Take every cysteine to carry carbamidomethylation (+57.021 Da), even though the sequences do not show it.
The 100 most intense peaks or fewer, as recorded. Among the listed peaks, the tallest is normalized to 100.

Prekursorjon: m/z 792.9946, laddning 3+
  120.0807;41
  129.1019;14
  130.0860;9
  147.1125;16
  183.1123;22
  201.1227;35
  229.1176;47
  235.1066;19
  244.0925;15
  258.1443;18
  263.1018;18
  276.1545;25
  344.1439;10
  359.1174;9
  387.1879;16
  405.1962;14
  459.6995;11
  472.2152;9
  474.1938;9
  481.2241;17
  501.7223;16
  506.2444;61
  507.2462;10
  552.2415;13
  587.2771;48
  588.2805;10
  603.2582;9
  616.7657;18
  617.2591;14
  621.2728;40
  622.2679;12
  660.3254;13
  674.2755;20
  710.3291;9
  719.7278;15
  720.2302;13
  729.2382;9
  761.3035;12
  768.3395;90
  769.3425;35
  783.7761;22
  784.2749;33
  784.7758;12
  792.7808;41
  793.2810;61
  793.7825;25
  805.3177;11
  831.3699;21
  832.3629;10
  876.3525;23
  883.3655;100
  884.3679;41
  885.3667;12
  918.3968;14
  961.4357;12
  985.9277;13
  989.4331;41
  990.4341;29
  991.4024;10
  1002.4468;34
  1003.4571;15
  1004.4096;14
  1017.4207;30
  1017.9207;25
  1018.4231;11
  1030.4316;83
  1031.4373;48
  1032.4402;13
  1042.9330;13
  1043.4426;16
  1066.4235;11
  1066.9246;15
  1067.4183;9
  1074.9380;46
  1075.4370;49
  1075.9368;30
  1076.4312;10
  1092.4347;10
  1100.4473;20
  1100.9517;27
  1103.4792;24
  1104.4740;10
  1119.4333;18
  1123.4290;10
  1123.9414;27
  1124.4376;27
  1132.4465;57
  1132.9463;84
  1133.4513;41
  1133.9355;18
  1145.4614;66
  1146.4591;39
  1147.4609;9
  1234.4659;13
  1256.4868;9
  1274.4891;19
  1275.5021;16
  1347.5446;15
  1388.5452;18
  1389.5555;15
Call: IDDSRPM[Oxidation]SANEDFDFDTEEK, 0.99
Modified residues: oxidation on M7 | Molecular formula: C98H145N25O42S | Calculated mass: 2375.9700 Da | Error: -3.4 ppm | Bonds covered: 17 of 19 | From protein: Putative ankyrin repeat domain-containing protein 26-like protein (ANKRD26P1, Q6NSI1) | Protein positions: 273-292 | Protein's organism: Homo sapiens | Neutral mass: 2375.962 Da | Residues whose order the peaks leave open: S4-R5, P6-M7
Annotated peaks:
m/z 120.0807: immonium F
m/z 129.1019: y1-H2O
m/z 130.0860: y1-NH3
m/z 147.1125: y1
m/z 201.1227: a2
m/z 229.1176: b2
m/z 235.1066: int. DF-CO
m/z 244.0925: int. NE
m/z 258.1443: y2-H2O
m/z 263.1018: int. DF
m/z 276.1545: y2
m/z 344.1439: b3
m/z 359.1174: int. NED
m/z 387.1879: y3-H2O
m/z 405.1962: y3
m/z 459.6995: b8++
m/z 474.1938: int. DDSR
m/z 506.2444: y4
m/z 507.2462: y4 isotope
m/z 552.2415: b10++
m/z 587.2771: b5
m/z 588.2805: b5 isotope
m/z 603.2582: y5-H2O
m/z 616.7657: b11++
m/z 621.2728: y5
m/z 674.2755: b12++
m/z 768.3395: y6
m/z 769.3425: y6 isotope
m/z 805.3177: b14++
m/z 831.3699: b7
m/z 883.3655: y7
m/z 884.3679: y7 isotope
m/z 885.3667: y7 2nd isotope
m/z 918.3968: b8
m/z 961.4357: a9
m/z 989.4331: b9
m/z 990.4341: b9 isotope
m/z 1017.4207: y17++
m/z 1017.9207: y17++ isotope
m/z 1018.4231: y17++ 2nd isotope
m/z 1030.4316: y8
m/z 1031.4373: y8 isotope
m/z 1032.4402: y8 2nd isotope
m/z 1042.9330: y18-CH4SO++
m/z 1043.4426: y18-CH4SO++ isotope
m/z 1066.4235: y18-NH3++
m/z 1066.9246: y18-NH3++ isotope
m/z 1067.4183: y18-NH3++ 2nd isotope
m/z 1074.9380: y18++
m/z 1075.4370: y18++ isotope
m/z 1075.9368: y18++ 2nd isotope
m/z 1076.4312: y18++ 3rd isotope
m/z 1100.4473: y19-CH4SO++
m/z 1100.9517: y19-CH4SO++ isotope
m/z 1103.4792: b10
m/z 1104.4740: b10 isotope
m/z 1123.9414: y19-NH3++
m/z 1124.4376: y19-NH3++ isotope
m/z 1132.4465: y19++
m/z 1132.9463: y19++ isotope
m/z 1133.4513: y19++ 2nd isotope
m/z 1145.4614: y9
m/z 1146.4591: y9 isotope
m/z 1147.4609: y9 2nd isotope
m/z 1256.4868: y10-H2O
m/z 1347.5446: b12
m/z 1388.5452: y11
m/z 1389.5555: y11 isotope

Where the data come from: Sample source (organism): Homo sapiens. Ion dissociation was performed by HCD.